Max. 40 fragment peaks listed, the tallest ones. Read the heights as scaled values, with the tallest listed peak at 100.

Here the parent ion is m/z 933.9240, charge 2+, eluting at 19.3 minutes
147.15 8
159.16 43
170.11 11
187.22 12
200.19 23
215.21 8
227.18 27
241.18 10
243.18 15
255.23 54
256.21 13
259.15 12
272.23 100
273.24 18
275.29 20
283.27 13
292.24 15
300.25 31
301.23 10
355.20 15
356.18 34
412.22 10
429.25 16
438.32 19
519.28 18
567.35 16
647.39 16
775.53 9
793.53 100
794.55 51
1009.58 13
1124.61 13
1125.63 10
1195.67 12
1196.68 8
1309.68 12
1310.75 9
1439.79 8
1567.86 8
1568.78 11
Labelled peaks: {"y(1) +K": 147.15, "y(2) +K": 275.29, "y(3) +Y": 438.32, "y(4) +E": 567.35, "y(6) +PE": 793.53, "y(8) +TD": 1009.58, "y(9) +D": 1124.61, "y(10) +A": 1195.67, "y(11) +N": 1309.68, "y(13) +EE": 1567.86, "b(2) +WL": 300.25, "b(3) +E": 429.25, "b(2)-NH3": 283.27, "b(3)-NH3": 412.22, "a(2)": 272.23, "y(6)-H2O or y(13)-H2O++": 775.53, "y(6) isotope": 794.55, "y(9) isotope": 1125.63, "y(10) isotope": 1196.68, "y(11) isotope": 1310.75}
Hits:
1. WLEENADTDPEEYKK: confident
PTMs: none | Chemical formula: C82H119N19O31 | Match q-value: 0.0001 | Protein: Endoplasmic reticulum chaperone BIP (Hsc70-3, A0A7M6URI6) | Position in protein: 606-620 | Species: Apis mellifera | Precursor neutral mass: 1865.833 Da

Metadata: Taxon: Apis mellifera. Hemolymph hemocytes pelleted, washed with EDTA-DPBS or EDTA-ABC, cell-surface shaving with trypsin 1 h at 37°C, supernatant further digested 16 h, Omix tip cleanup; nano LC (uPAC column) on Orbitrap Exploris 240, 60 min DDA shotgun. Experimental condition: material: hemocytes; extract: cell-surface tryptic shaving peptides. The digest was prepared with trypsin. The measurements used Orbitrap Exploris 240 as the mass spectrometer and HCD for fragmentation. The fragment scans are low resolution (about ±0.5 m/z).